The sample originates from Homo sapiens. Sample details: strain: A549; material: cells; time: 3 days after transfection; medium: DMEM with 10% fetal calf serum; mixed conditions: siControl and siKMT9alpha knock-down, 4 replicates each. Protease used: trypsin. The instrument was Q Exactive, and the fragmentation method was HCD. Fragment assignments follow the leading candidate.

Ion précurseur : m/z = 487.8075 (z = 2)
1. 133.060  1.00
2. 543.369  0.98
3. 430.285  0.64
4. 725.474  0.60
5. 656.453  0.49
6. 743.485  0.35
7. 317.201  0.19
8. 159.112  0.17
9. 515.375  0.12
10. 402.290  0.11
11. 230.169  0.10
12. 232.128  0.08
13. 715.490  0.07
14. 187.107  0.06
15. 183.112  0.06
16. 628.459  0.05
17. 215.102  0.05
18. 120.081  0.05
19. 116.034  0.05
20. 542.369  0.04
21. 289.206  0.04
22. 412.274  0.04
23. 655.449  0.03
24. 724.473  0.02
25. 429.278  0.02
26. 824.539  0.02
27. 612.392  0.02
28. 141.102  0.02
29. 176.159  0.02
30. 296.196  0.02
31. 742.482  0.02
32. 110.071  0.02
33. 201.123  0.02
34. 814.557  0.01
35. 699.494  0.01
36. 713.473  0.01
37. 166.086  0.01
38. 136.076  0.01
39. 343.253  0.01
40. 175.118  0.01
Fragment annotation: 116.034 [y1-NH3], 133.060 [y1], 159.112 [internal SV-CO], 183.112 [internal LS-H2O], 187.107 [internal SV], 201.123 [internal LS], 215.102 [y2-NH3], 230.169 [tag ion], 232.128 [y2], 289.206 [a1], 317.201 [b1], 402.290 [a2], 412.274 [b2-H2O], 430.285 [b2], 515.375 [a3], 543.369 [b3], 628.459 [a4], 656.453 [b4], 715.490 [a5], 725.474 [b5-H2O], 743.485 [b5], 824.539 [b6-H2O]
Likeliest peptide: (+229.16)-SLLLSVN
ID confidence: near certain, 99%
Modified residues: a TMT 6/10/11-plex tag on the N-terminus | Calculated monoisotopic mass: 973.6011 Da | Taxon: Homo sapiens | Termini: one end was not made by the enzyme | Order taken from the database: none